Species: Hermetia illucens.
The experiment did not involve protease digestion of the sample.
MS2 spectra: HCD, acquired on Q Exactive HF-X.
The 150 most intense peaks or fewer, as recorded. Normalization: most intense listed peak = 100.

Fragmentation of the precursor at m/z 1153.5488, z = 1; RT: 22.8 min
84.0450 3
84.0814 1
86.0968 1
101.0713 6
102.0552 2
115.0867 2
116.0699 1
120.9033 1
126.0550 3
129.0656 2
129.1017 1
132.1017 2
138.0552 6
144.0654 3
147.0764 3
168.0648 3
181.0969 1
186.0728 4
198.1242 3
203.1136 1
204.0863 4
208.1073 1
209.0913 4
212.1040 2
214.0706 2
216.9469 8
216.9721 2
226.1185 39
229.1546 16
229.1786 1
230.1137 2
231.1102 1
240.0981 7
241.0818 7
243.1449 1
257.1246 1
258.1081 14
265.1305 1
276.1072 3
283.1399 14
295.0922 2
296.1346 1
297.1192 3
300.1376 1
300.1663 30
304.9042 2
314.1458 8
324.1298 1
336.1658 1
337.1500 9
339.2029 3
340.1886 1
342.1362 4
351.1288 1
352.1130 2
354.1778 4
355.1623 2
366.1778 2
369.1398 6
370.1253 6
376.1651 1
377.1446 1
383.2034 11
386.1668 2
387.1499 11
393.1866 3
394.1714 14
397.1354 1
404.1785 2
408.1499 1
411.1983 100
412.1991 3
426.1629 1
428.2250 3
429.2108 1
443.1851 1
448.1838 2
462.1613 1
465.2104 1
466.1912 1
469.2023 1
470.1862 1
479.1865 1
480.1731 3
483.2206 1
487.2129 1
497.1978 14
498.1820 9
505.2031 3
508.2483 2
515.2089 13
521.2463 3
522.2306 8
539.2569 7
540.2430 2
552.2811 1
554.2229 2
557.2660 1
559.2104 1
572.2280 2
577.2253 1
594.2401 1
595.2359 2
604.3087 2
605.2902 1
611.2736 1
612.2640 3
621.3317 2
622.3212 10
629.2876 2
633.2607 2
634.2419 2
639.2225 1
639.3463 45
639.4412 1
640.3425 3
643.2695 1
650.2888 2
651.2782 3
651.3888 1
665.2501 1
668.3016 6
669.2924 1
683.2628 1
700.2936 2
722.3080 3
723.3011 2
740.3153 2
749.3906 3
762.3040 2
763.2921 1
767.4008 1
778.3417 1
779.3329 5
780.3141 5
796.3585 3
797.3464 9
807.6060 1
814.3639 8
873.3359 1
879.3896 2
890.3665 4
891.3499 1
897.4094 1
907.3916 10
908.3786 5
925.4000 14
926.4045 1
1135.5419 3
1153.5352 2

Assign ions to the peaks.
Imm-E-H2O	84.05
Imm-L/I	86.10
a1	101.07
Imm-E	102.06
y1	132.10
y2	229.15
a2	230.11
b2	258.11
int. PQG	283.14
int. QGQ	314.15
int. EQP-H2O	337.15
y3-H2O	339.20
int. QPQ	354.18
int. EQP	355.16
b3	387.15
int. QPQG	411.20
int. QPQG+i	412.20
int. EQPQ	483.22
a4	487.21
int. PQGQP	508.25
b4	515.21
b5-NH3	595.24
b5	612.26
y6-NH3	622.32
y6	639.35
b6-H2O	722.31
b6	740.32
y7	767.40
b7-H2O	779.33
b7-NH3	780.31
b7	797.35
a8	897.41
b8-H2O	907.39
b8-NH3	908.38
b8	925.40
b8+i	926.40
prec-H2O	1135.54

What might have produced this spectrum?
QEEQPQGQPI
Certainty: very strong

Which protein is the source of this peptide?
Uncharacterized protein (HERILL_LOCUS5467, A0A7R8ULW8), residues 114 to 123.

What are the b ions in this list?
b2, b3, b4, b5, b6, b7 and b8.